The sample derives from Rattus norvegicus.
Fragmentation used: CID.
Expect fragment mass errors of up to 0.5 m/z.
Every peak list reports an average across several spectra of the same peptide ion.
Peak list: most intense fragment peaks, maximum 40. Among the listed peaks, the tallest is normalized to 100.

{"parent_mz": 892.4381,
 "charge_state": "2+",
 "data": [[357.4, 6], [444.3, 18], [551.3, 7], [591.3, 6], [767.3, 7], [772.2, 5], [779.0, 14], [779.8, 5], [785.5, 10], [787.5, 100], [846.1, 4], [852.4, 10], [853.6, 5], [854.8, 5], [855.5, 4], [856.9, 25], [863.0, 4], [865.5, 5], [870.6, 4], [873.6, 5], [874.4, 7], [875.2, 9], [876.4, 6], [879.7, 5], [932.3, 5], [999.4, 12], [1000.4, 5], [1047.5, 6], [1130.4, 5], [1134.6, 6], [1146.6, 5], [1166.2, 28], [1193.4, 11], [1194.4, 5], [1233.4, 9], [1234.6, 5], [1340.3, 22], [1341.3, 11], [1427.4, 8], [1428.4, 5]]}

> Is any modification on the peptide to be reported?
Yes, it has cyclisation to pyroglutamate on Q1.

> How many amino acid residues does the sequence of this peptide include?
Peptide length = 15 residues.

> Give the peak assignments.
ion	m/z
y13++	787.5
b11	1340.3
y4	444.3
y8	999.4
b11 M+1	1341.3
b10	1193.4
y7	852.4
b7	785.5
y10	1233.4
b12	1427.4
b5	551.3
b7-H2O	767.3
y5	591.3
y3	357.4
b10 M+1	1194.4
b12 M+1	1428.4
b8	932.3
y7 M+1	853.6
y9	1146.6
y10 M+1	1234.6
y8 M+1	1000.4

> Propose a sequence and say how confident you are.
Q(pyro)VPNESFFNFFSPLK [99%]

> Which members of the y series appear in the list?
y3, y4, y5, y7, y8, y9, y10 and y13.

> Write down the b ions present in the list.
b5, b7, b8, b10, b11 and b12.